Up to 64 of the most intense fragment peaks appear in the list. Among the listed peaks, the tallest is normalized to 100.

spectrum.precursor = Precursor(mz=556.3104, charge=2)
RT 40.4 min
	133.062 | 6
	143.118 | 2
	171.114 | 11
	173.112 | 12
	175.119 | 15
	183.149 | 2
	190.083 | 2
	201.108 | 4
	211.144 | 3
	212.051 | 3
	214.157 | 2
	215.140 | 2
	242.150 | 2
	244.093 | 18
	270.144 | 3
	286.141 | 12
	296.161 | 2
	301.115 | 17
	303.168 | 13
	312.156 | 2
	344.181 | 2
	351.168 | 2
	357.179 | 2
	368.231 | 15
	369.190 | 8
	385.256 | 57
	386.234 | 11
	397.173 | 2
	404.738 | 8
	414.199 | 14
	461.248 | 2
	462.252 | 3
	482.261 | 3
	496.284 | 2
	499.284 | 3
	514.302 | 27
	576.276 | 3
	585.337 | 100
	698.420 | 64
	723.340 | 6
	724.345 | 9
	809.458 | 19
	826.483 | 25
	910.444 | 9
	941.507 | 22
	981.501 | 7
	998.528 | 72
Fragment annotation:
ion	m/z
a2	143.118
b2	171.114
y1	175.119
internal PL-CO	183.149
internal PL	211.144
internal QL-CO	214.157
internal QL	242.150
internal DQ	244.093
b3	286.141
internal GDQ	301.115
internal DQL	357.179
y3-NH3	368.231
y3	385.256
b4-NH3	397.173
y7-H2O++	404.738
b4	414.199
y8-H2O++	462.252
y4-H2O	496.284
y4	514.302
y5	585.337
y6	698.420
y7-NH3	809.458
y7	826.483
y8	941.507
y9-NH3	981.501
y9	998.528
Assignment: IGDQLAEPLR (prob. 99%)
PTMs: none
Calculated mass: 1110.6033 Da
Intensity explained: 83%
Bond coverage: 8 of 9
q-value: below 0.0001
Protein's organism: Brucella abortus
Observed mass: 1110.606 Da
Residues the ladder does not order: P8-L9

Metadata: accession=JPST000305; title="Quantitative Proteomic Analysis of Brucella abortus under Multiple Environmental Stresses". The sample was obtained from Brucella abortus. Recorded for this sample: strain: 104-M; material: cells. Proteins were digested with trypsin. The instrument was Q Exactive.